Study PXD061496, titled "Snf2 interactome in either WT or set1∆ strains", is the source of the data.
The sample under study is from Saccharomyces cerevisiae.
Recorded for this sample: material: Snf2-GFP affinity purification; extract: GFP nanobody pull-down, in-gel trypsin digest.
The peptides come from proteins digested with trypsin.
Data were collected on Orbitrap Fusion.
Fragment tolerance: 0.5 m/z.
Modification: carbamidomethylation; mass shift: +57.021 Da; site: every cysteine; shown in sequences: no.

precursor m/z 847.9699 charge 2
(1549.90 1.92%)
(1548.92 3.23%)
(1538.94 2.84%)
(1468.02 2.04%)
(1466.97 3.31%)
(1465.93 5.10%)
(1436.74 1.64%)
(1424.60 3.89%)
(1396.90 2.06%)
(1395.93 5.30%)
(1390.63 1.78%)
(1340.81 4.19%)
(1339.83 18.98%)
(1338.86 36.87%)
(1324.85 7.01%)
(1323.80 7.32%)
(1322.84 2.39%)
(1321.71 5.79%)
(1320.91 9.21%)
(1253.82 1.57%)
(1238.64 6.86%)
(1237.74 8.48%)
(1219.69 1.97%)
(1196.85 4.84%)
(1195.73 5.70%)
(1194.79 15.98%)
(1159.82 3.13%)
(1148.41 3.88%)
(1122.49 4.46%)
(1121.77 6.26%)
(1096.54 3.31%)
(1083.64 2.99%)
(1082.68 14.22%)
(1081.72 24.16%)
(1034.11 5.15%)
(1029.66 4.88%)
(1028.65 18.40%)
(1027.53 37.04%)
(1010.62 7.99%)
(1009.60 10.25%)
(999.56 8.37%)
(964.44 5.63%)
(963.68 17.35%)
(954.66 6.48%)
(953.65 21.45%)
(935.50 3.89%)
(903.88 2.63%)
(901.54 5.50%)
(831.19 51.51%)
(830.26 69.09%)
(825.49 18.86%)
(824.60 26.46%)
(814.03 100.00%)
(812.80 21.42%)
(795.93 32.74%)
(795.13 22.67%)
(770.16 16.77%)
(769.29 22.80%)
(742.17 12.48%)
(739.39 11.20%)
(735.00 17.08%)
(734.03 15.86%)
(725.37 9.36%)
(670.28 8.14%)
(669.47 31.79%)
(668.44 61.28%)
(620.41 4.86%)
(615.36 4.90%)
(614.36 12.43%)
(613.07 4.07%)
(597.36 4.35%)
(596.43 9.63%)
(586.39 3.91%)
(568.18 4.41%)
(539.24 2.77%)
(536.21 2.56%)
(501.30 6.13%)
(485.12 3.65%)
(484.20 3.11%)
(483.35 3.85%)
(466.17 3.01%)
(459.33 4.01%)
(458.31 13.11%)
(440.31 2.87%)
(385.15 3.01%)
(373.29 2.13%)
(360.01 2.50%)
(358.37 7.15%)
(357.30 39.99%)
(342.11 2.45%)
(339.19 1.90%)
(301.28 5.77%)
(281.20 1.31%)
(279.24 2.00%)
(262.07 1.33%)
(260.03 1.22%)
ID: TQAAELQEK(+27.99)PLTPLK (fairly confident)
Mods: formylation on K9
Chemical formula: C75H127N19O25
Cleavages seen: 11 of 14
Protein match: Transcription regulatory protein SNF6 (SNF6, P18888)
Species: Saccharomyces cerevisiae
Order not fixed by the main ion series: T1-Q2, P10-L11, P13-L14
Peak assignments:
ion	m/z
y3 +PLK	357.30
y4 +T	458.31
y6 +PL	668.44
y7 +K(+27.99)	824.60
y8 +E	953.65
y9 +Q	1081.72
y10 +L	1194.79
y11 +E	1323.80
y13 +AA	1465.93
b3 +TQA	301.28
b5 +AE	501.30
b6 +L	614.36
b9 +QEK(+27.99)	1027.53
b11 +PL	1237.74
b12 +T	1338.86
b14 +PL	1548.92
y4-H2O	440.31
b5-H2O	483.35
b6-H2O	596.43
b7-NH3	725.37
b9-H2O	1009.60
b11-H2O	1219.69
a6	586.39
a9	999.56
y3 iso1	358.37
y4 iso1	459.33
b6 iso1	615.36
y6 iso1	669.47
y8 iso1	954.66
b9 iso1	1028.65
y9 iso1	1082.68
y10 iso1	1195.73
b11 iso1	1238.64
y11 iso1	1324.85
b12 iso1	1339.83
y13 iso1	1466.97
b14 iso1	1549.90